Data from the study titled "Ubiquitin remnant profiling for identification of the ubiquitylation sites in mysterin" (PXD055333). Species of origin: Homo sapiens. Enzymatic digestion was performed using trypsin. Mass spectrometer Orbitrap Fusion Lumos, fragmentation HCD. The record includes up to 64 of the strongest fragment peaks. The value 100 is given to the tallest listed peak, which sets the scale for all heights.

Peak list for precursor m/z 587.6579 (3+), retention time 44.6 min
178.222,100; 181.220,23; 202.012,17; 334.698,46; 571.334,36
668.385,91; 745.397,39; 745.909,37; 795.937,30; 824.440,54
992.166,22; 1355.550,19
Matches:
* IGTPTRPC(+57.02)PLPPGK(+114.04)R 90%
Modifications: carbamidomethylation on C8 and a diglycine remnant of ubiquitin on K14
Theoretical neutral mass: 1759.9516 Da
Cleavages seen: 5 of 14
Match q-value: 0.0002
Source protein: Epidermal growth factor receptor substrate 15 (EPS15, P42566)
Measured neutral mass: 1759.952 Da
Order taken from the database: P4-L10, P12-R15
Marked peaks: {"y4": 571.33, "y5": 668.39, "y5^2": 334.70, "y12^2": 745.40, "y13^2": 795.94, "y14^2": 824.44}